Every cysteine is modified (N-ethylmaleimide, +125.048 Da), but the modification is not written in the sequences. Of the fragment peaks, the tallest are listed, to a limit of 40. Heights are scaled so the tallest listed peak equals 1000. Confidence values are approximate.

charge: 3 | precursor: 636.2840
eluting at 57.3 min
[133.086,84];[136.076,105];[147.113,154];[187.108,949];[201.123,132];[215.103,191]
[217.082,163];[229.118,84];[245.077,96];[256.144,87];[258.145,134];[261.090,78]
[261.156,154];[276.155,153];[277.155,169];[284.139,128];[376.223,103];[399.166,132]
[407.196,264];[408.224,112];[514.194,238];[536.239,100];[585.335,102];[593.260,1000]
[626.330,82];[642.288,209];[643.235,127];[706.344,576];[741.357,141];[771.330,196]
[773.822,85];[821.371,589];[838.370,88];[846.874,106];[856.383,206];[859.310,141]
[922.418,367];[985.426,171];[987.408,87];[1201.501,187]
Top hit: DVKPWDDETDLGEMEK (near certain, 99%)
Formula: C81H123N19O32S; Bonds covered: 12 of 15; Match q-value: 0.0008
Assignments:
  593.260 y5+
  187.108 a2+
  821.371 y7+
  706.344 y6+
  922.418 y8+
  407.196 y3+
  514.194 internal PWDD
  856.383 b7+
  215.103 b2+
  1201.501 b10+
  985.426 b8+
  217.082 internal TD
  147.113 y1+
  276.155 y2+
  741.357 b6+
  258.145 y2-H2O+
  399.166 internal PWD
  201.123 internal DL-CO
  284.139 internal PW
  643.235 internal PWDDE
  846.874 y14++
  536.239 y4+
  245.077 internal DE
  838.370 b7-H2O+
  256.144 internal PW-CO
  773.822 y13-H2O++
  229.118 internal DL
  626.330 b5+
  261.090 internal EM

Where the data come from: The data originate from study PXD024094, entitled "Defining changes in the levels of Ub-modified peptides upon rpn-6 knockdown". Sample organism: Caenorhabditis elegans. Study of how proteasome loss changes ubiquitinated peptides in young adult Caenorhabditis elegans. Day-5 adult worms were fed control vector RNAi or rpn-6 RNAi, and diGly-modified peptides were enriched and quantified label-free. Sample conditions: material: whole worms; genotype: wild type; time: day 5 of adulthood; extract: diGly (K-ε-GG) peptide enrichment; treatment: rpn-6 RNAi. Cleavage enzyme: trypsin. Data were collected with HCD fragmentation on Q Exactive HF.